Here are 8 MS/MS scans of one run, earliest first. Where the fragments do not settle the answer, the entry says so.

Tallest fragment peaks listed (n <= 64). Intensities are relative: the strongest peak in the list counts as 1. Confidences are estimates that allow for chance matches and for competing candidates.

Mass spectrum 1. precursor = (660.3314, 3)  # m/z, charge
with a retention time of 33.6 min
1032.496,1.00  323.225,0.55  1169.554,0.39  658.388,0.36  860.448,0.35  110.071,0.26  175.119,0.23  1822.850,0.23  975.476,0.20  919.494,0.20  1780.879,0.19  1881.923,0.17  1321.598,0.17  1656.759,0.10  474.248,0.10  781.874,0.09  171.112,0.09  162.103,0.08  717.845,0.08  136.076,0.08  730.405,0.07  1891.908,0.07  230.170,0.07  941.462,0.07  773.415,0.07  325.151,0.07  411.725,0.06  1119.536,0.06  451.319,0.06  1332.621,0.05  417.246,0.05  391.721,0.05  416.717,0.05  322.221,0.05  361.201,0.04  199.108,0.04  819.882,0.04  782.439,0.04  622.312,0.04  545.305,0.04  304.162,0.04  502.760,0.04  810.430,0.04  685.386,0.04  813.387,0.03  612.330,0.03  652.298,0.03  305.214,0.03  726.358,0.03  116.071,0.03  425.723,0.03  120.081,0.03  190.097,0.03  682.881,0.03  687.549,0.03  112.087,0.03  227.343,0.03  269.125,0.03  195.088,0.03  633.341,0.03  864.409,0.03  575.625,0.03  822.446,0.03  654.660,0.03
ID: (tmtpro)-PTGSYHGDSDLQLER (99%)
Formula: C78[13C]7H132N22[15N]2O30; Monoisotopic mass: 1977.9717 Da; Explained intensity: 57%; Cleavages seen: 11 of 14; Termini: one end was not made by the enzyme
Peak annotations: 110.071 [immonium H] | 112.087 [immonium R-NH3] | 136.076 [immonium Y] | 175.119 [y1+] | 195.088 [internal-HG] | 304.162 [y2+] | 305.214 [intact tag] | 417.246 [y3+] | 474.248 [b6++] | 502.760 [b7++] | 545.305 [y4+] | 652.298 [b10-H2O++] | 654.660 [p-NH3+++] | 658.388 [y5+] | 717.845 [b11++] | 773.415 [y6+] | 781.874 [b12++] | 782.439 [a5+] | 810.430 [b5+] | 860.448 [y7+] | 975.476 [y8+] | 1032.496 [y9+] | 1119.536 [b8+] | 1169.554 [y10+] | 1321.598 [b10+] | 1332.621 [y11+]

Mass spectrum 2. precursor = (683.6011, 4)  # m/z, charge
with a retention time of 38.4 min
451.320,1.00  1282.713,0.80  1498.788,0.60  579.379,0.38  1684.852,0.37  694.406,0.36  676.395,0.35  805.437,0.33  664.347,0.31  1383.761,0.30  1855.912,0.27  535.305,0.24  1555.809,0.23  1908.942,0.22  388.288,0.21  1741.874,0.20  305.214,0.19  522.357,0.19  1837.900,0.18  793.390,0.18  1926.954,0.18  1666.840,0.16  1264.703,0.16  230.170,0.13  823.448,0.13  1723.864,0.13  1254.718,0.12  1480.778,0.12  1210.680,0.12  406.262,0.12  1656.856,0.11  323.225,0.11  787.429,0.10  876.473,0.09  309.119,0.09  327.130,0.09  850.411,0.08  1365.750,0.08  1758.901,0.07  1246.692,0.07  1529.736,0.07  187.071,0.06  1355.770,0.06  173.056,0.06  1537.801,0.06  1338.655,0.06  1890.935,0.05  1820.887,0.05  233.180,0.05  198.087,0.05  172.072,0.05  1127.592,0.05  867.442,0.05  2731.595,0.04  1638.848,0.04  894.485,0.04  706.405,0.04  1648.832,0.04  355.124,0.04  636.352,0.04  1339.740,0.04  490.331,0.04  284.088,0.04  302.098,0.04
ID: (tmtpro)-TEEEGK(tmtpro)TDGE(-h2o)GNAEDGAK(tmtpro) (40%); or (tmtpro)-TEEEGK(tmtpro)TDGEGNAE(-h2o)DGAK(tmtpro) (20%); or (tmtpro)-TEEEGK(tmtpro)TDGEGNAED(-h2o)GAK(tmtpro) (15%); or (tmtpro)-TEEEGK(tmtpro)TD(-h2o)GEGNAEDGAK(tmtpro) (5%)
Peak annotations for the first candidate: 172.072 [internal-GN] | 173.056 [internal-DG] | 187.071 [internal-EG] | 284.088 [internal-DGE(-h2o)] | 302.098 [internal-EDG] | 305.214 [intact tag] | 406.262 [b1+] | 451.320 [y1+] | 490.331 [internal-GK(tmtpro)] | 522.357 [y2+] | 535.305 [b2+] | 579.379 [y3+] | 636.352 [a3+] | 664.347 [b3+] | 676.395 [y4-H2O+] | 694.406 [y4+] | 706.405 [internal-GK(tmtpro)TD] | 793.390 [b4+] | 805.437 [y5-H2O+] | 823.448 [y5+] | 850.411 [b5+] | 876.473 [y6-H2O+] | 894.485 [y6+] | 1254.718 [a6+] | 1264.703 [b6-H2O+] | 1282.713 [b6+] | 1355.770 [a7+] | 1365.750 [b7-H2O+] | 1383.761 [b7+] | 1480.778 [b8-H2O+] | 1498.788 [b8+] | 1537.801 [b9-H2O+] | 1555.809 [b9+] | 1638.848 [a10+] | 1648.832 [b10-H2O+] | 1666.840 [b10+] | 1723.864 [b11+] | 1820.887 [b12-NH3+] | 1837.900 [b12+] | 1890.935 [b13-H2O+] | 1908.942 [b13+]

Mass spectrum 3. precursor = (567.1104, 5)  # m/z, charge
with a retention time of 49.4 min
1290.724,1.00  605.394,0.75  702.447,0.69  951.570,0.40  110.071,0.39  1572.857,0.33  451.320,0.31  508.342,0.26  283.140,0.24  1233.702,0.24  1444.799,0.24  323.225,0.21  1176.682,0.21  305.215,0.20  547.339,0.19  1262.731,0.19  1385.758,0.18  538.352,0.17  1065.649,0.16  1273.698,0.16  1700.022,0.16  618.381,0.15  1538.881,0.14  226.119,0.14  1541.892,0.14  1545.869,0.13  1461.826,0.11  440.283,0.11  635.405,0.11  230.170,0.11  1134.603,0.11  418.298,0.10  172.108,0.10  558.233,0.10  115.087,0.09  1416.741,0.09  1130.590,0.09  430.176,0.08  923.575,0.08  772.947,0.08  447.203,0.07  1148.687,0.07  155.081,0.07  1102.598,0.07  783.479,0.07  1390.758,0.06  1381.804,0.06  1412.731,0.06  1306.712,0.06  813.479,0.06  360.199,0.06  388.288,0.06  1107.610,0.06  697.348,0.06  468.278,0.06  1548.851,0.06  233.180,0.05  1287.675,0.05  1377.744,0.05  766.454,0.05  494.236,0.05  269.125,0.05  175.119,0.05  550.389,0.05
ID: (tmtpro)-PPQRPAPQGGPGQPQGM(ox)QPPGK(tmtpro) (90%); or (tmtpro)-PPQRPAPQGGP(ox)GQPQGMQPPGK(tmtpro) (5%)
Formula: C111[13C]14H201N33[15N]4O35S; Monoisotopic mass: 2830.5158 Da; Explained intensity: 59%; Cleavages seen: 11 of 21; Termini: one end was not made by the enzyme
Peak annotations for the first candidate: 155.081 [internal-GP] | 226.119 [internal-PQ] | 269.125 [internal-GGPG] | 283.140 [internal-PQG] | 305.215 [intact tag] | 430.176 [internal-PQGM(ox)] | 451.320 [y1+] | 494.236 [internal-PQGGPG] | 508.342 [y2+] | 558.233 [internal-PQGM(ox)Q] | 605.394 [y3+] | 702.447 [y4+] | 766.454 [b4-NH3+] | 783.479 [b4+] | 813.479 [y5-NH3+] | 923.575 [a6+] | 951.570 [b6+] | 1148.687 [a8+] | 1176.682 [b8+] | 1233.702 [b9+] | 1262.731 [a10+] | 1273.698 [b10-NH3+] | 1290.724 [b10+] | 1444.799 [b12+] | 1572.857 [b13+]

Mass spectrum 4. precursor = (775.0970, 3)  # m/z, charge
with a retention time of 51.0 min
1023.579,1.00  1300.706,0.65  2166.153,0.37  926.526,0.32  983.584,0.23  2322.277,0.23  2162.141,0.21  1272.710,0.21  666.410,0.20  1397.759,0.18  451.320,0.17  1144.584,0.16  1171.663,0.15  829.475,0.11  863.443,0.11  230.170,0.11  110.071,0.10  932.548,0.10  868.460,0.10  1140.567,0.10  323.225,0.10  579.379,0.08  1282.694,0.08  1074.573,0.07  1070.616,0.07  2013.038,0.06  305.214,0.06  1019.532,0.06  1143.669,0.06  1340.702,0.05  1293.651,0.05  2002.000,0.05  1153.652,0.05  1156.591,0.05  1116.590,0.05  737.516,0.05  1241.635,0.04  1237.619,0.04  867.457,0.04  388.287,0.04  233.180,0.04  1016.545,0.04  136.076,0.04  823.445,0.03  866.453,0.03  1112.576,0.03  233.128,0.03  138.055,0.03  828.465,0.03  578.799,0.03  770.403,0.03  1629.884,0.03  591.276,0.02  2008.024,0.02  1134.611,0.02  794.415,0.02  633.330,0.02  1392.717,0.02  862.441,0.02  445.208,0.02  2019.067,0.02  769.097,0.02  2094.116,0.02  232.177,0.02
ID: (tmtpro)-K(tmtpro)MDSTEPPYSQK(tmtpro) (99%)
Formula: C84[13C]21H170N18[15N]6O31S; Monoisotopic mass: 2322.2711 Da; Explained intensity: 58%; Cleavages seen: 10 of 11; Termini: one end was not made by the enzyme
Peak annotations: 136.076 [immonium Y] | 305.214 [intact tag] | 445.208 [internal-PPYS] | 451.320 [y1+] | 579.379 [y2+] | 666.410 [y3+] | 737.516 [b1+] | 769.097 [p-H2O+++] | 829.475 [y4+] | 926.526 [y5+] | 983.584 [b3+] | 1023.579 [y6+] | 1070.616 [b4+] | 1134.611 [y7-H2O+] | 1143.669 [a5+] | 1153.652 [b5-H2O+] | 1171.663 [b5+] | 1272.710 [a6+] | 1282.694 [b6-H2O+] | 1300.706 [b6+] | 1340.702 [y9+] | 1397.759 [b7+]

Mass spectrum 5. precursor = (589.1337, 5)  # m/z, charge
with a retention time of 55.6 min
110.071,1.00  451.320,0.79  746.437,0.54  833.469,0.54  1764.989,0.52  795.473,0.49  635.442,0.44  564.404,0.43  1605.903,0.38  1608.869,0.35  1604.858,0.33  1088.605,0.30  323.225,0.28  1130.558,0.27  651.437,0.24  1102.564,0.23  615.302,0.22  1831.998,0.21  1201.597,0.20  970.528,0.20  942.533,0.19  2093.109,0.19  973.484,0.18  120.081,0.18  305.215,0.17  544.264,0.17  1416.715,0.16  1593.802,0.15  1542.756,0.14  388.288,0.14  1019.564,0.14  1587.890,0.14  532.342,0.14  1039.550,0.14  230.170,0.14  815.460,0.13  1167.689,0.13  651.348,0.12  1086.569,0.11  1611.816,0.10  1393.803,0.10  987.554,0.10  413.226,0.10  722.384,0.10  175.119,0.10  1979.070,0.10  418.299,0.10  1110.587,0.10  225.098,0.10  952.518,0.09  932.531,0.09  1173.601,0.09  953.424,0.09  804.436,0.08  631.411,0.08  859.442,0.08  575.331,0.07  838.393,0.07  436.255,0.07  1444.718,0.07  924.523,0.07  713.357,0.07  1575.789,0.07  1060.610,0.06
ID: K(tmtpro)C(cam)EHNLSK(tmtpro)PEFNPTSIK(tmtpro) (65%); or (tmtpro)-KC(cam)EHNLSK(tmtpro)PEFNPTSIK(tmtpro) (30%)
Peak annotations for the first candidate: 110.071 [immonium H] | 120.081 [immonium F] | 305.215 [intact tag] | 451.320 [y1+] | 564.404 [y2+] | 575.331 [b2-H2O+] | 651.437 [y3+] | 722.384 [b3+] | 746.437 [internal-SK(tmtpro)PE] | 859.442 [b4+] | 973.484 [b5+] | 1086.569 [b6+] | 1173.601 [b7+] | 1587.890 [b8-H2O+] | 1605.903 [b8+] | 1831.998 [b10+] | 1979.070 [b11+] | 2093.109 [b12+]

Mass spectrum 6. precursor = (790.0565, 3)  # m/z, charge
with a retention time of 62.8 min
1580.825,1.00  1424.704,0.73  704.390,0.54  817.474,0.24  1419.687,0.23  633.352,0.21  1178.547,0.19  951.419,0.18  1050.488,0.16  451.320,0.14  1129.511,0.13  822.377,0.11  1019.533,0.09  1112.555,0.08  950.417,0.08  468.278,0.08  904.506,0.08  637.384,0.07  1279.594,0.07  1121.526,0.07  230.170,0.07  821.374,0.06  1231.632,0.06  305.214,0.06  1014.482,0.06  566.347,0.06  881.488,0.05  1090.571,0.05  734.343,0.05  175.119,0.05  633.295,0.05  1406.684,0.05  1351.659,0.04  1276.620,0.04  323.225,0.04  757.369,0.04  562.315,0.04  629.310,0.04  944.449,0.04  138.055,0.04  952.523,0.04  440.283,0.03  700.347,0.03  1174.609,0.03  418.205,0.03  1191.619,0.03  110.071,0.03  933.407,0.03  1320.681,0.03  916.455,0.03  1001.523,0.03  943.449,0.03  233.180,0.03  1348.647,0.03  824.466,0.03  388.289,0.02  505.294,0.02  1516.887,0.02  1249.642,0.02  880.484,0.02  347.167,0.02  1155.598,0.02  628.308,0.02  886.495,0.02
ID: (tmtpro)-AEGAALSN(deam)ATGAVESTSQAGDR (99%)
Formula: C89[13C]7H159N27[15N]2O40; Monoisotopic mass: 2367.1475 Da; Explained intensity: 29%; Cleavages seen: 16 of 21
Peak annotations: 175.119 [y1+] | 305.214 [intact tag] | 347.167 [y3+] | 418.205 [y4+] | 505.294 [b2+] | 562.315 [b3+] | 633.295 [y6+] | 633.352 [b4+] | 704.390 [b5+] | 734.343 [y7+] | 817.474 [b6+] | 821.374 [y8+] | 886.495 [b7-H2O+] | 904.506 [b7+] | 950.417 [y9+] | 1001.523 [b8-H2O+] | 1019.533 [b8+] | 1090.571 [b9+] | 1191.619 [b10+]

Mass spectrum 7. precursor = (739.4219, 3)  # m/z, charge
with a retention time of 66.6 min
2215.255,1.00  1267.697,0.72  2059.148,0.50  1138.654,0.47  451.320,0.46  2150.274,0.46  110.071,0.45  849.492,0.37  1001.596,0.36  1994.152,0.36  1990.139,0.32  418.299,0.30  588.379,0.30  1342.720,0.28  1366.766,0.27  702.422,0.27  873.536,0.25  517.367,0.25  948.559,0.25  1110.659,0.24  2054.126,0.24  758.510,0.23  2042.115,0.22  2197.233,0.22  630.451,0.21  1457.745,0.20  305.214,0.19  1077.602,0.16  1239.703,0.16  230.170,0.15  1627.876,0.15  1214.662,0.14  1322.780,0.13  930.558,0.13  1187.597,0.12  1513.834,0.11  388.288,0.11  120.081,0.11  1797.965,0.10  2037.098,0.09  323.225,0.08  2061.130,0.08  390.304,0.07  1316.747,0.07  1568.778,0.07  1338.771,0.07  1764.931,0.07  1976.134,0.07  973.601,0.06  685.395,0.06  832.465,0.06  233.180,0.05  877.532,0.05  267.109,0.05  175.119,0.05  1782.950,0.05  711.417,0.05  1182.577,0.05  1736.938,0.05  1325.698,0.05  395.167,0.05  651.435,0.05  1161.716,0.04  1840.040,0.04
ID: (tmtpro)-LVLQN(deam)GAHEVFNHK(tmtpro) with an M+1 precursor (90%)
Formula: C88[13C]14H161N23[15N]4O27; Monoisotopic mass: 2214.2406 Da; Explained intensity: 71%; Cleavages seen: 13 of 13
Peak annotations: 110.071 [immonium H] | 120.081 [immonium F] | 267.109 [internal-HE] | 305.214 [intact tag] | 390.304 [a1+] | 395.167 [internal-GAHE] | 418.299 [b1+] | 451.320 [y1+] | 517.367 [b2+] | 588.379 [y2+] | 630.451 [b3+] | 685.395 [y3-NH3+] | 702.422 [y3+] | 758.510 [b4+] | 832.465 [y4-NH3+] | 849.492 [y4+] | 873.536 [b5+] | 930.558 [b6+] | 948.559 [y5+] | 973.601 [a7+] | 1001.596 [b7+] | 1077.602 [y6+] | 1110.659 [a8+] | 1138.654 [b8+] | 1214.662 [y7+] | 1239.703 [a9+] | 1267.697 [b9+] | 1325.698 [y9-NH3+] | 1338.771 [a10+] | 1342.720 [y9+] | 1366.766 [b10+] | 1457.745 [y10+] | 1513.834 [b11+] | 1568.778 [y11-NH3+] | 1627.876 [b12+] | 1736.938 [a13+] | 1764.931 [b13+] | 1797.965 [y13+] | 2215.255 [p+]

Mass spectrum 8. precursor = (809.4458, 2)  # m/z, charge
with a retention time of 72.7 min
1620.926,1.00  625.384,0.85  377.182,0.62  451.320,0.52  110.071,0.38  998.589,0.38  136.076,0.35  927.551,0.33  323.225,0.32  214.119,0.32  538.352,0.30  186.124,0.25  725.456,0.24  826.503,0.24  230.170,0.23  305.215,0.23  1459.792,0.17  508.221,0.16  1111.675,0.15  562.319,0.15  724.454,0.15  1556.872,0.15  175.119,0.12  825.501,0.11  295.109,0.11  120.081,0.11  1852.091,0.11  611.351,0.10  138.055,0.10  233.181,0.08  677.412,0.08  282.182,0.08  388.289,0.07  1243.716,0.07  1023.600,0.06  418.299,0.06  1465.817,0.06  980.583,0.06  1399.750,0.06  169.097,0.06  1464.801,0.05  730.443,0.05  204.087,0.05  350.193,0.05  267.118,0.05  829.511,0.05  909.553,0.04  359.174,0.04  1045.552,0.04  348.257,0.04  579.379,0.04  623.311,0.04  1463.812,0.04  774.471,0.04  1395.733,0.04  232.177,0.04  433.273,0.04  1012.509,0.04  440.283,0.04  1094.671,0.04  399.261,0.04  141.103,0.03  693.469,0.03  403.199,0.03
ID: NVYMLATTVSSK(tmtpro) (99%)
Formula: C65[13C]7H121N15[15N]2O22S; Monoisotopic mass: 1616.8768 Da; Explained intensity: 39%; Cleavages seen: 8 of 11
Peak annotations: 136.076 [immonium Y] | 186.124 [a2+] | 214.119 [b2+] | 305.215 [intact tag] | 359.174 [b3-H2O+] | 377.182 [b3+] | 451.320 [y1+] | 508.221 [b4+] | 538.352 [y2+] | 625.384 [y3+] | 724.454 [y4+] | 825.501 [y5+]

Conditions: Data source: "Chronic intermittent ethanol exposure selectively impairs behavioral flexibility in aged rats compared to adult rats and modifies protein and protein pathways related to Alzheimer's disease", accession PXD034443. Material from Rattus norvegicus was analysed. Experimental condition: material: hippocampus; time: young adult (8 weeks old at start); tmt mix: ethanol gavage and water gavage rats; fraction: 7. Peptides were generated by digestion with trypsin. MS used: Q Exactive HF.